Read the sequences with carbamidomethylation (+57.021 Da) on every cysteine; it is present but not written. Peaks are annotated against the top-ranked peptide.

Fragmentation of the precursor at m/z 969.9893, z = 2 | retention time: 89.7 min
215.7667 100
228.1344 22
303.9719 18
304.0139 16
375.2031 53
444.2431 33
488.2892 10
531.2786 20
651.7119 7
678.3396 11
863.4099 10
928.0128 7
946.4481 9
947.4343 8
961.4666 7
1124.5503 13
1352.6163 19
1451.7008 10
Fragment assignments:
444.2431,y_4
531.2786,y_5 +S
678.3396,y_6 +F
1124.5503,y_11
1352.6163,y_13 +NN
1451.7008,y_14 +V
228.1344,b_2 +IN
375.2031,b_3 +F
488.2892,b_4 +L
961.4666,p-NH3++
Likeliest peptide: INFLVNNGGGQFFSPAEK (90%)
Elemental formula: C89H131N23O26 | Calculated mass: 1937.9636 Da | Precursor error: +0.3 ppm | Cleavages seen: 8 of 17 | Protein match: Peroxisomal trans-2-enoyl-CoA reductase (PECR, A0AAA9TJG9) | Species: Bos taurus | Observed mass: 1937.964 Da | Residues the ladder does not order: I1-N2, G8-F12, P15-K18

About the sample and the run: The sample derives from Bos taurus. Sample conditions: material: hypothalamic arcuate nucleus. The digesting enzyme was trypsin. Fragmentation: HCD; instrument: Q Exactive HF.